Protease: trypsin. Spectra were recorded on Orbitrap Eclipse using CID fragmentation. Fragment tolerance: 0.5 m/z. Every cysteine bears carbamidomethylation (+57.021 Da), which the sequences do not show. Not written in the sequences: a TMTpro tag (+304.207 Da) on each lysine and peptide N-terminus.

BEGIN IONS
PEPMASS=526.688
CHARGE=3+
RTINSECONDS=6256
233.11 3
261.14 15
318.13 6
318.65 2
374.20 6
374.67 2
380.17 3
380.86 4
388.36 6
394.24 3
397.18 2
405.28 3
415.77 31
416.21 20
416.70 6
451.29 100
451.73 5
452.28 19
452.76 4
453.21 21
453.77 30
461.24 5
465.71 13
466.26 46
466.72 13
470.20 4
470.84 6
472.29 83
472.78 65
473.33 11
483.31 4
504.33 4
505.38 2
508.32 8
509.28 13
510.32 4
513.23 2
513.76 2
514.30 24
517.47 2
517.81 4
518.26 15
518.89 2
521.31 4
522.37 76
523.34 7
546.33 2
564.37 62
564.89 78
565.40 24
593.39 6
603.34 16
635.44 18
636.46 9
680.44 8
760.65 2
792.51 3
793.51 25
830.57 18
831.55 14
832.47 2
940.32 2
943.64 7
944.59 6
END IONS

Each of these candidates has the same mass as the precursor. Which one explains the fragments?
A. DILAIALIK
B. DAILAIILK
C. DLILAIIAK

Option: C; peptide: DLILAIIAK. How many b and y ions match? 6 for A, 2 for B and 8 for C.

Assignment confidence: 99%
Ions assigned: [(415.77, "b5^2"), (451.29, "y1"), (466.72, "y6^2"), (472.29, "b6^2"), (504.33, "y2-H2O"), (522.37, "y2"), (564.37, "b8^2"), (635.44, "y3"), (636.46, "y3 isotope"), (830.57, "b5"), (943.64, "b6")]